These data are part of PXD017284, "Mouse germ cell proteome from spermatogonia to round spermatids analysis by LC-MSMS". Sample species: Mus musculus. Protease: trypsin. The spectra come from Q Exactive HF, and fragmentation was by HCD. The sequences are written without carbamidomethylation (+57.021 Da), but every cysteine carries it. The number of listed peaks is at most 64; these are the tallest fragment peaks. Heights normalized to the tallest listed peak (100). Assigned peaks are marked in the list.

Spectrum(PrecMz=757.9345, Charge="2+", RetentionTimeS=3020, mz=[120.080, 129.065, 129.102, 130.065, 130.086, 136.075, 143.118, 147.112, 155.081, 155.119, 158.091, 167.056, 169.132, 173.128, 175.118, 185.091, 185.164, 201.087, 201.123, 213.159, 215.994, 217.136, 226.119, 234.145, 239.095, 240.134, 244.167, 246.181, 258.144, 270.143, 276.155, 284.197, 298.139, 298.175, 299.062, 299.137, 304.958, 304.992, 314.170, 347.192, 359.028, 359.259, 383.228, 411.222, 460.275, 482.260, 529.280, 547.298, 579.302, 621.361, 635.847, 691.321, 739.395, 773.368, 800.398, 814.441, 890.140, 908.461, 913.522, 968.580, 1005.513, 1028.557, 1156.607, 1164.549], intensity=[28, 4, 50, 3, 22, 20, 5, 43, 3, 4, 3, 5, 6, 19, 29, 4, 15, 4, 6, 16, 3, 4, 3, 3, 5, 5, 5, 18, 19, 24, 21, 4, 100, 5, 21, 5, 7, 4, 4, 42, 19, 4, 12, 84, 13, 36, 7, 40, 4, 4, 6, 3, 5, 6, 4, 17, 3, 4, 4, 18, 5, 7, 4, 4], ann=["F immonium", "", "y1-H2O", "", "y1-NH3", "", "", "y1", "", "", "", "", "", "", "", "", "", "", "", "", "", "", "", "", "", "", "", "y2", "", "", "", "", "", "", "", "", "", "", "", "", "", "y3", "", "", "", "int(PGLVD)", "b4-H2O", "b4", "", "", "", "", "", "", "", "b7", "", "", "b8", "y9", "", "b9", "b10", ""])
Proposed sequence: RFKDPGLVDQLVK
Estimated probability: 99%
Modifications: none
Chemical formula: C69H115N19O19
Calculated mass: 1513.8617 Da
Explained intensity: 33%
Cleavages seen: 7 of 12
From protein: Serine--tRNA ligase, cytoplasmic (Sars1, P26638)
Protein positions: 26-38
Species: Mus musculus
Neutral mass: 1513.854 Da